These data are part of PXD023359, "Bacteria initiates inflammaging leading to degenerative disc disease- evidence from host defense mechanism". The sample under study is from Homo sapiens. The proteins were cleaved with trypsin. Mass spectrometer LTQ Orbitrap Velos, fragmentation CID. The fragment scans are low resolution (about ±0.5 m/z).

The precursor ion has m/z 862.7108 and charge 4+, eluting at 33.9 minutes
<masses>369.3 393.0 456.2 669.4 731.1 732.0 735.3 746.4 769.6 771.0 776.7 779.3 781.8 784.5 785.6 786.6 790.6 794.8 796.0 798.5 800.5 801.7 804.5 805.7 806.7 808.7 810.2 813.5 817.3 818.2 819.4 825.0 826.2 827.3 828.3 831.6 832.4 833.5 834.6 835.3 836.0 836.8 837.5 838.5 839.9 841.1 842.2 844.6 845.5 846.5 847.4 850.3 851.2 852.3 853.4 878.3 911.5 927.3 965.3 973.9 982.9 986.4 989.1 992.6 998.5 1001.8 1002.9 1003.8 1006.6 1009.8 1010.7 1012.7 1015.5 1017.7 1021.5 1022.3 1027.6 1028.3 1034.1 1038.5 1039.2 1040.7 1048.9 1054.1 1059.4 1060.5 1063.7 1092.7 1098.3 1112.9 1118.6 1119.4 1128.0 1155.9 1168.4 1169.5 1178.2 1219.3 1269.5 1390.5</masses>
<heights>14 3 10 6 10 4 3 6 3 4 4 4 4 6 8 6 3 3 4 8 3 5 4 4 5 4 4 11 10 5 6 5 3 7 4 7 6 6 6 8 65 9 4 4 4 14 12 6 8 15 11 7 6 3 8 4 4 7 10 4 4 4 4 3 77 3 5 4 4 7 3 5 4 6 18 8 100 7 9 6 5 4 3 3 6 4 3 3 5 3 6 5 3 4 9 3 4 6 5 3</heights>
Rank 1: [Carbamidomethyl]-YEVSVYALKDTLTSRPAQGVVTTLENVSPPR (30%); YE[Carbamidomethyl]VSVYALKDTLTSRPAQGVVTTLENVSPPR (10%); something else (60%)
Localization is not certain.
Assigned peaks (first sequence):
- y3, 369.3
- y4, 456.2
- y6, 669.4
- y7 or b6, 798.5
- b23^3, 846.5
- b26^3, 965.3
- b27^3, 998.5
- y9, 1012.7
- b28^3, 1027.6
- b21^2, 1168.4